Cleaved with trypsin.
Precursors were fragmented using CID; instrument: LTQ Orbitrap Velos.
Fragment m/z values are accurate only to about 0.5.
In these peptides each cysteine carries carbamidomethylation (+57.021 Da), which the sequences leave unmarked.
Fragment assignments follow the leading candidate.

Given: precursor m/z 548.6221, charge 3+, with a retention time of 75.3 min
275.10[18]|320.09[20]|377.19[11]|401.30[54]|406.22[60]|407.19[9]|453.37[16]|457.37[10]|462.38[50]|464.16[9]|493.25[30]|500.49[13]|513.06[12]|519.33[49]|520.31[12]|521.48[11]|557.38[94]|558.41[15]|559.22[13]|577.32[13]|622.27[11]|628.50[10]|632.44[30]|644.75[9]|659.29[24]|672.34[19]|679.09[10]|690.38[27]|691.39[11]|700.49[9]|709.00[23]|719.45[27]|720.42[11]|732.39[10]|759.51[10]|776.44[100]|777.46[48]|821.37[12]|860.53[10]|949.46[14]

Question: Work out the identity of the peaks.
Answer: y3 at 401.30, b4 at 457.37, y10++ at 493.25, y4 at 500.49, y5 at 557.38, y5 isotope at 558.41, b13++ at 622.27, y6 at 628.50, y13++ at 644.75, b6 at 659.29, b14++ at 679.09, y14++ at 709.00

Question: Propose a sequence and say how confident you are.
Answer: NLQTAMAGDNAGVLLR
Estimated probability: 0.99